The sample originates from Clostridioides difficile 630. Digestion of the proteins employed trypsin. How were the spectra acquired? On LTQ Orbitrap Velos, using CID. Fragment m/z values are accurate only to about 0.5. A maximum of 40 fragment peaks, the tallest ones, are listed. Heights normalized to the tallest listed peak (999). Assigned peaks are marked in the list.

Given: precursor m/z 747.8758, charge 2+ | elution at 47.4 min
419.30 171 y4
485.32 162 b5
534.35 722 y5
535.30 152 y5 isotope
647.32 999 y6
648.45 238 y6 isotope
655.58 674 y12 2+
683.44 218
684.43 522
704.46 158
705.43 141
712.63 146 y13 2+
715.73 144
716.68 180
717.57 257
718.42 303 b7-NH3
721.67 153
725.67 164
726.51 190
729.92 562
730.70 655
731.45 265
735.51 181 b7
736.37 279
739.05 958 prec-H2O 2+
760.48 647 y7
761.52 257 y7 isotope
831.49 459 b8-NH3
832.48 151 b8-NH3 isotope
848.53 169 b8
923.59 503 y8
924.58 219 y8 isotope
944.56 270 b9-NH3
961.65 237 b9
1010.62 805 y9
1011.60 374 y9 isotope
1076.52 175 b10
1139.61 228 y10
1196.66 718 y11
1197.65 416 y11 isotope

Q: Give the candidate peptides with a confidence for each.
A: ANLGESYIIDNTGK, 99%

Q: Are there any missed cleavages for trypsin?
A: Missed cleavages: none.